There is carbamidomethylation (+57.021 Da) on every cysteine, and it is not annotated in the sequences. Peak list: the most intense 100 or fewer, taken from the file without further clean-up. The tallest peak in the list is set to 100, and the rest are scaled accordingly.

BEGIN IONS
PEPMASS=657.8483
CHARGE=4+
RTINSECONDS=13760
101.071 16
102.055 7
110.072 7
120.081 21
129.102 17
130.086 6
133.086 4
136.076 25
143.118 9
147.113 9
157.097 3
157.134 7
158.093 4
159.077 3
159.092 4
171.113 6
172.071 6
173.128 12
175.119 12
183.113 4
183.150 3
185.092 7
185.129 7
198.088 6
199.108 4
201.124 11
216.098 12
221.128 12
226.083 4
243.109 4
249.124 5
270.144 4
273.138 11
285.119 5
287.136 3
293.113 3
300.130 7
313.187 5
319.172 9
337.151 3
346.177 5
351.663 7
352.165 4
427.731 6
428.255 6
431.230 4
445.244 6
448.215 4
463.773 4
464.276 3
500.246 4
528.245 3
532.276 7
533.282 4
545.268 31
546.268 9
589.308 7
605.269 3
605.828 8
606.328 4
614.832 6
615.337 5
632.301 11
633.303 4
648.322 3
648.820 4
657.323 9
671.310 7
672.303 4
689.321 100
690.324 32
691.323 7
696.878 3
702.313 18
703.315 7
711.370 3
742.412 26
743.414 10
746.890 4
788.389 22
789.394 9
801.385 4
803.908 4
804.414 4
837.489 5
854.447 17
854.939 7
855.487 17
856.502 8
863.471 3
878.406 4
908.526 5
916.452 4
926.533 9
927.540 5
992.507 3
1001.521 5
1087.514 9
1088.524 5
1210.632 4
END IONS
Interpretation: TPFVSPLLASQSLSIGNQVGSPESGR (confidence 0.99)
Elemental formula: C114H186N32O39
Monoisotopic mass: 2627.3555 Da
Error: +3.3 ppm
Share of listed intensity explained: 63%
Organism: Homo sapiens
Identified fragments:
101.071: Q immonium
102.055: E immonium
120.081: F immonium
129.102: internal-VG-CO
157.097: internal-VG
157.134: internal-LA-CO
158.093: y1-NH3
159.077: internal-AS
171.113: a2
172.071: internal-GN
173.128: internal-SL-CO
175.119: y1
183.113: internal-SL-H2O
185.092: internal-SP
185.129: internal-LA
199.108: b2
201.124: internal-SL
216.098: y4-NH3^2
243.109: internal-NQ
273.138: y5^2
287.136: internal-ASQ
300.130: internal-GNQ
319.172: y3
346.177: b3
431.230: internal-PFVS
445.244: b4
448.215: y4
528.245: y5-NH3
532.276: b5
533.282: b5 13C
545.268: y5
546.268: y5 13C
632.301: y6
633.303: y6 13C
671.310: y7-H2O
689.321: y7
690.324: y7 13C
691.323: y7 13C2
742.412: b7
743.414: b7 13C
788.389: y8
789.394: y8 13C
837.489: b8-H2O
908.526: b9-H2O
916.452: y9
926.533: b9
927.540: b9 13C
1087.514: y11
1088.524: y11 13C

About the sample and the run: The material is from Homo sapiens. Experimental condition: material: ejaculated spermatozoa. Digestion protease: trypsin. Peptide fragmentation: HCD.